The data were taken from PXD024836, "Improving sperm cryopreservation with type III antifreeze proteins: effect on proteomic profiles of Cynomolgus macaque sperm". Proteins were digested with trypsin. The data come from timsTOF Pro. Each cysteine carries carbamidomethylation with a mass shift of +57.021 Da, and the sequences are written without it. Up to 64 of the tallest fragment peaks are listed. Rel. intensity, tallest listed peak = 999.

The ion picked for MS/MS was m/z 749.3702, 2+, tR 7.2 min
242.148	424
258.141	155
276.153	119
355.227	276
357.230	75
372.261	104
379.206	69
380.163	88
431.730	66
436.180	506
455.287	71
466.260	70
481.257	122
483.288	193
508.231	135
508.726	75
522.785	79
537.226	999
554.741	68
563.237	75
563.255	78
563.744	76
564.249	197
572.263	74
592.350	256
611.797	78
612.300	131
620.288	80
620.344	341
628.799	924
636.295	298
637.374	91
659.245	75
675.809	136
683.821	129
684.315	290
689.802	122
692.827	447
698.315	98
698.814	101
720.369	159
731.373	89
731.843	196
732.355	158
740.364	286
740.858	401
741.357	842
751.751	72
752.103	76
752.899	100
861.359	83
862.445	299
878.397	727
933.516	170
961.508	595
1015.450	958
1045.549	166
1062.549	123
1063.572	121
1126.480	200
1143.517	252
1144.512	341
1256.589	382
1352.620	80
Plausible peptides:
* LQLQHQNVTCEK (0.99)
Elemental formula: C62H104N20O21S
Mass error: -9.8 ppm
Backbone bonds with an ion: 9 of 11
Observed mass: 1496.726 Da
Fragment ions:
537.226	y4
1015.450	y8
628.799	y10^2
878.397	y7
961.508	b8
436.180	y3
692.827	y11^2
242.148	b2
740.858	precursor-NH3^2
1256.589	y10
1144.512	y9 13C
620.344	b5
862.445	b7
636.295	y5
684.315	y11-NH3^2
740.364	precursor-H2O^2
355.227	b3
592.350	a5
1143.517	y9
1126.480	y9-NH3
483.288	b4
933.516	a8
1045.549	b9-NH3
258.141	y2-H2O
508.231	y8^2
683.821	y11-H2O^2
1062.549	b9
481.257	b8^2
276.153	y2
731.373	b6-NH3
380.163	int HQN
861.359	y7-NH3
620.288	y10-NH3^2
522.785	b9-H2O^2
611.797	b10^2
563.255	y9-H2O^2
563.744	y9-NH3^2
572.263	y9^2
466.260	b4-NH3
379.206	int LQH
431.730	b7^2